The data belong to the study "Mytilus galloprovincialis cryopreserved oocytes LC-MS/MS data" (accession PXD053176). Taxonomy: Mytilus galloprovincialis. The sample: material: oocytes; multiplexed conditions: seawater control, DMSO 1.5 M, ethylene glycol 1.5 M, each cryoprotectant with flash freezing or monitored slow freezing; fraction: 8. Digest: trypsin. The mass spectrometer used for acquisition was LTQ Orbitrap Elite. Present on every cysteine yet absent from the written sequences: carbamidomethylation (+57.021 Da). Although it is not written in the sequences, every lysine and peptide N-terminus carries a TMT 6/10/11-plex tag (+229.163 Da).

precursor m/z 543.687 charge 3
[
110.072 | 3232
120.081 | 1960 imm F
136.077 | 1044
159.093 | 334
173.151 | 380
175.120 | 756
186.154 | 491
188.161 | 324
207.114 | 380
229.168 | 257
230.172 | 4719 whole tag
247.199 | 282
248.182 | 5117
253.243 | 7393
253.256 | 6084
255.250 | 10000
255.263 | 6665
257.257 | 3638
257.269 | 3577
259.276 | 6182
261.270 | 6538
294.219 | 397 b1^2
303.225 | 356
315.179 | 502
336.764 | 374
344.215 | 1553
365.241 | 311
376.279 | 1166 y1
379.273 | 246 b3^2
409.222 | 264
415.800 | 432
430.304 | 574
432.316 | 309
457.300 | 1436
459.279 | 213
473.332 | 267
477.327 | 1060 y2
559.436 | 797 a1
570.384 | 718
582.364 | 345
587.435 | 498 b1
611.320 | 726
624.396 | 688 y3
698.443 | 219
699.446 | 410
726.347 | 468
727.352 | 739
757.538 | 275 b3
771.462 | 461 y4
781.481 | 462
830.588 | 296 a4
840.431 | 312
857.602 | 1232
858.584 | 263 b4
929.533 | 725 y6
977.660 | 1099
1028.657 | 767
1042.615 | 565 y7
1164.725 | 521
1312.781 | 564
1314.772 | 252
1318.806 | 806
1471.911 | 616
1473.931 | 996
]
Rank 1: KIGTFFTK
Posterior probability: 0.90
Chemical formula: C70[13C]12H132N13[15N]3O17
Calculated mass: 1628.0270 Da
Explained intensity: 15%
Cleavages seen: 7 of 7
Protein: Delta-1-pyrroline-5-carboxylate synthase (MGAL_10B091555, A0A8B6DT57)
Protein's organism: Mytilus galloprovincialis
Precursor neutral mass: 1628.039 Da
Order not shown by the fragments: none